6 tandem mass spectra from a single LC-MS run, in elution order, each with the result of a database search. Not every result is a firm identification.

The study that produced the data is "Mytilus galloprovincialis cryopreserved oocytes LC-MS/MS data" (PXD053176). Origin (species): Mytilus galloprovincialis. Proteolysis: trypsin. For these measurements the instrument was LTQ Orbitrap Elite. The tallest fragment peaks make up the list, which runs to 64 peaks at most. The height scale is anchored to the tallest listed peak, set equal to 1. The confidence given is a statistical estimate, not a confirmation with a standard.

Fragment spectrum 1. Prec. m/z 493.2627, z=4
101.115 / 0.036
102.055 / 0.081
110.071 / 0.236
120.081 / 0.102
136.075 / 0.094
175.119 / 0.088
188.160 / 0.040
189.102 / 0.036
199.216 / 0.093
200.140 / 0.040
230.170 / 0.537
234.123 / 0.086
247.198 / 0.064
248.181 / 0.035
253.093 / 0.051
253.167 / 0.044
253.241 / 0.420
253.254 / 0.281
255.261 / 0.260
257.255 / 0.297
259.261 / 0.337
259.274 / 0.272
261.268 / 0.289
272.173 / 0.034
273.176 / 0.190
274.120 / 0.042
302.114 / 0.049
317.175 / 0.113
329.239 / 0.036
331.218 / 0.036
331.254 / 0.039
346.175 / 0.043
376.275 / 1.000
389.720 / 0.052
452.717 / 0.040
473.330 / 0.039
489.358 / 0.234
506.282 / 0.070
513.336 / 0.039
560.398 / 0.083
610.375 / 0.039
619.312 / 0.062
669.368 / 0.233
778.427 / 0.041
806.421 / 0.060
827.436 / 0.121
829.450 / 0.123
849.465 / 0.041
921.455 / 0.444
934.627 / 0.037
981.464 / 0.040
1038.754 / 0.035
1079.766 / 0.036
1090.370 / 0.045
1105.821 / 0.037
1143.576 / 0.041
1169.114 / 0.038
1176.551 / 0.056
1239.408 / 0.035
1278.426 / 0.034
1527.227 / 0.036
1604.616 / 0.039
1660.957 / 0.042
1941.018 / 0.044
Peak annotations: y(1) = 376.275, y(2) = 489.358, y(3) = 560.398, b(6) = 669.368, b(7) = 806.421, b(8) = 921.455, b(2)-NH3 = 253.167, b(8)-NH3++ = 452.717, b(10)-H2O = 1176.551, a(7) = 778.427, immonium E = 102.055, immonium H = 110.071, intact tag = 230.170
Candidates, best first:
#1 IRGEVNHDWSSEAIK(tmt) (prob. 90%)
Precursor mass error: -0.2 ppm; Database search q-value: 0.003

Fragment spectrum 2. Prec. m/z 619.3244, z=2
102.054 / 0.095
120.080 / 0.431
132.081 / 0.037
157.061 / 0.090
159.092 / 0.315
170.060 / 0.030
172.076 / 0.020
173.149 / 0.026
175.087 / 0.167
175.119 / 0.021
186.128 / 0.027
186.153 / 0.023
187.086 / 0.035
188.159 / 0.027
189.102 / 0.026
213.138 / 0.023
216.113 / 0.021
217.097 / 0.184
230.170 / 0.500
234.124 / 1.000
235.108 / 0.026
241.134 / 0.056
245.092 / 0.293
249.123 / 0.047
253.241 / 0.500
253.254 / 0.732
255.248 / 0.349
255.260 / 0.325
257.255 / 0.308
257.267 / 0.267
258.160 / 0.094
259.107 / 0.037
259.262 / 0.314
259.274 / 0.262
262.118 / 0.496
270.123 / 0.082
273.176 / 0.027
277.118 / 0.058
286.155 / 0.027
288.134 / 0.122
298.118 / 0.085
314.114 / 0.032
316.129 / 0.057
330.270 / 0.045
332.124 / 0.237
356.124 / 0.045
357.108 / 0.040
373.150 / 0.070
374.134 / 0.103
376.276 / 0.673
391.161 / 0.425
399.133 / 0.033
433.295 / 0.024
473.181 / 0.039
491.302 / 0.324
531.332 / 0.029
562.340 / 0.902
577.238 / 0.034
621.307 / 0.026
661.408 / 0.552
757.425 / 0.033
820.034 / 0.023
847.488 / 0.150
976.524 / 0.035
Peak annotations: y(1) = 376.276, y(2) = 491.302, y(3) = 562.340, y(4) = 661.408, y(5) = 847.488, y(6) = 976.524, b(2) = 262.118, b(3) = 391.161, b(4) = 577.238, b(2)-NH3 = 245.092, b(3)-H2O = 373.150, b(3)-NH3 = 374.134, a(2) = 234.124, internal FE-CO = 249.123, internal WV-CO = 258.160, internal FE-H2O = 259.107, internal FE = 277.118, internal WV = 286.155, internal EW-CO = 288.134, internal EW-H2O = 298.118, internal EW = 316.129, immonium E = 102.054, immonium F = 120.080, immonium W = 159.092, intact tag = 230.170
Candidates, best first:
#1 NFEWVADK(tmt) (prob. 99%)
Precursor mass error: +0.1 ppm; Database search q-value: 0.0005

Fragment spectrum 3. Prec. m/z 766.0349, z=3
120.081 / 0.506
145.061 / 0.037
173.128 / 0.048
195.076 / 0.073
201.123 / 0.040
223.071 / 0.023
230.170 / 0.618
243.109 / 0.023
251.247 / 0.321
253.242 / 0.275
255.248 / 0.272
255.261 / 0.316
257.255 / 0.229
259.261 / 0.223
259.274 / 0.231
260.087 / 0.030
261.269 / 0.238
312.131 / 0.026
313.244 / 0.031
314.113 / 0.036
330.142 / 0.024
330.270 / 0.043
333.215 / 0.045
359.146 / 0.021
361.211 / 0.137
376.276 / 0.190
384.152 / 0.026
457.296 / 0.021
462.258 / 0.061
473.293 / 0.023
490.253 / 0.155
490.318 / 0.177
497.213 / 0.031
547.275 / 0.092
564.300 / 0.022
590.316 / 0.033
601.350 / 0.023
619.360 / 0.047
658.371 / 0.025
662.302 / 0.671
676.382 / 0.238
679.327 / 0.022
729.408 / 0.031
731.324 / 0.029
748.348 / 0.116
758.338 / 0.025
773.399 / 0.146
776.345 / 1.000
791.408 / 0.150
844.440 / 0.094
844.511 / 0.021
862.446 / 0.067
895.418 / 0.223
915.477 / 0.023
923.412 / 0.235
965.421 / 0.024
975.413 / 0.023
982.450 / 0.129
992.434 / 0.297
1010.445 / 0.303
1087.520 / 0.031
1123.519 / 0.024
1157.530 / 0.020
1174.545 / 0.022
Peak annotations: y(1) = 376.276, y(2) = 490.318, y(3) = 619.360, y(4) = 676.382, y(5) = 773.399, y(6) = 844.440, y(7) = 915.477, b(1) = 361.211, b(2) = 490.253, b(3) = 547.275, b(4) = 662.302, b(5) = 776.345, b(6) = 923.412, b(7) = 1010.445, b(8) = 1123.519, y(2)-NH3 = 473.293, y(3)-H2O = 601.350, y(4)-H2O = 658.371, y(16)-NH3++ = 895.418, b(5)-H2O = 758.338, b(7)-H2O = 992.434, a(1) = 333.215, a(2) = 462.258, a(5) = 748.348, a(7) = 982.450, internal SG = 145.061, internal SL-CO = 173.128, internal SL = 201.123, internal GNA = 243.109, internal SGNA = 330.142, immonium F = 120.081, intact tag = 230.170
Candidates, best first:
#1 (tmt)-MEGDNFSLSGNAAN(-nh3)GENK(tmt) (prob. 75%)

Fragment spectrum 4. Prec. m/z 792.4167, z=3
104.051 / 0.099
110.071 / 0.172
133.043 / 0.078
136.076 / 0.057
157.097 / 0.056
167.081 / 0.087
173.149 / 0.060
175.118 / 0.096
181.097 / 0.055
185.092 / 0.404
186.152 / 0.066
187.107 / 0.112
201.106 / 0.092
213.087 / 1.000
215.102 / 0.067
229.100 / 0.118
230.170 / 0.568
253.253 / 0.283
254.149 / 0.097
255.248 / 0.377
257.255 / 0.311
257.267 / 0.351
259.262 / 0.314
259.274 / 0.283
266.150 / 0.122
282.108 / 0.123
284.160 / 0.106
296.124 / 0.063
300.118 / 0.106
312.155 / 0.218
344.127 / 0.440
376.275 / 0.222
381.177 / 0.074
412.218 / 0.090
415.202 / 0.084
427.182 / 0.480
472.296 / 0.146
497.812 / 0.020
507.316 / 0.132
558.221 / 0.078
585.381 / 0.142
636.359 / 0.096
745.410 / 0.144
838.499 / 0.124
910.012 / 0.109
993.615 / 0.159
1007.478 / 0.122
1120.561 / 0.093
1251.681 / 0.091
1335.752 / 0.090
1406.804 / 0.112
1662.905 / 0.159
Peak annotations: y(1) = 376.275, y(2) = 507.316, y(3) = 636.359, y(4) = 993.615, y(8) = 1406.804, b(2) = 229.100, b(3) = 344.127, b(5) = 558.221, a(2) = 201.106, immonium M = 104.051, intact tag = 230.170
Candidates, best first:
#1 MPDVDPSVQANLDK(tmt)EMK(tmt) (prob. 99%)
Precursor mass error: +0.2 ppm; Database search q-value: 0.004

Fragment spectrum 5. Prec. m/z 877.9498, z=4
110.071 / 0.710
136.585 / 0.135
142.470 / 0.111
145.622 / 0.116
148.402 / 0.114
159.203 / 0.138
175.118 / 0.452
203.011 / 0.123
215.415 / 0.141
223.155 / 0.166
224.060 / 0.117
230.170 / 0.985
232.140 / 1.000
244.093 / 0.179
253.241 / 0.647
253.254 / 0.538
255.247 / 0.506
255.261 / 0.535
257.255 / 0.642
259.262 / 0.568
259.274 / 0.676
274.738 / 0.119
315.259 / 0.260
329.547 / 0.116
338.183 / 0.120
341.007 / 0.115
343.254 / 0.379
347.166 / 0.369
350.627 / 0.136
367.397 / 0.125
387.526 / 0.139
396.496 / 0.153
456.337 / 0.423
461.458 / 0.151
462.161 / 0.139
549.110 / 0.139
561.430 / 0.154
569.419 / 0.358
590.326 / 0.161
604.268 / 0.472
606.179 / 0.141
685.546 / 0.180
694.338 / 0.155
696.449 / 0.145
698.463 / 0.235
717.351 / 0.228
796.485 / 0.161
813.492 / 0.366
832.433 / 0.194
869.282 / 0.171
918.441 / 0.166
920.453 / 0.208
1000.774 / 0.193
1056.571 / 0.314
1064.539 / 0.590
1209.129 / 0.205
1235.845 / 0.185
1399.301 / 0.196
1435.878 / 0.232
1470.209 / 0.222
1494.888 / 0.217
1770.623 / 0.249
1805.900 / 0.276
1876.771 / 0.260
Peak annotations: y(1) = 175.118, y(2) = 232.140, y(3) = 347.166, y(6) = 604.268, y(7) = 717.351, y(10) = 1064.539, b(1) = 343.254, b(2) = 456.337, b(3) = 569.419, b(4) = 698.463, b(5) = 813.492, b(8) = 1056.571, a(1) = 315.259, internal N(deam)GA = 244.093, immonium H = 110.071, intact tag = 230.170
Candidates, best first:
#1 (tmt)-ILIEN(deam)GADVDSK(tmt)NEEEQTPLHLAADN(deam)GR (prob. 90%)
Precursor mass error: -1.0 ppm; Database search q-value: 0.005

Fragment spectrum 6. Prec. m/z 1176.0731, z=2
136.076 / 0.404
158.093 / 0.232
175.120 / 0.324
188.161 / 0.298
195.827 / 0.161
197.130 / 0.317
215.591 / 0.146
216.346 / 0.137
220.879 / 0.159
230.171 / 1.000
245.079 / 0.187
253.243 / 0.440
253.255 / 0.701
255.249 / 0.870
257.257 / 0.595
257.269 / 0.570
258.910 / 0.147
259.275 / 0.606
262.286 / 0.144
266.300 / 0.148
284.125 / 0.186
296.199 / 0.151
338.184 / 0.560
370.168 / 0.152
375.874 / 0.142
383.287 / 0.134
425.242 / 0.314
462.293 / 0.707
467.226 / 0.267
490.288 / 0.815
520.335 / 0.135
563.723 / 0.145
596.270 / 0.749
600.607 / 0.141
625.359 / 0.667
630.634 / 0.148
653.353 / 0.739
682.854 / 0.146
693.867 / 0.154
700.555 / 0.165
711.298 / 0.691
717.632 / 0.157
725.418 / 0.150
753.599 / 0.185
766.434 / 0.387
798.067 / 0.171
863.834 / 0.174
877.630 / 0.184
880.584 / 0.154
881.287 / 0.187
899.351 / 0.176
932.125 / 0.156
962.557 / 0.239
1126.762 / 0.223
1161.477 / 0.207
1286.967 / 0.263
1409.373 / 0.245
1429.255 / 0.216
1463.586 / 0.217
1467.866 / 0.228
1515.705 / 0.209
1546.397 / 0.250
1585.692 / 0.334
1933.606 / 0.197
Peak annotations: y(1) = 175.120, y(2) = 338.184, y(3) = 467.226, y(4) = 596.270, y(5) = 711.298, y(9) = 1161.477, y(13) = 1585.692, b(2) = 490.288, b(3) = 653.353, b(4) = 766.434, b(6) = 962.557, y(1)-NH3 = 158.093, a(2) = 462.293, a(3) = 625.359, internal PVV = 296.199, internal PVVE = 425.242, immonium Y = 136.076, intact tag = 230.171
Candidates, best first:
#1 (tmt)-PYYLPVVEATYDDEEYR (prob. 99%)
Precursor mass error: +4.6 ppm; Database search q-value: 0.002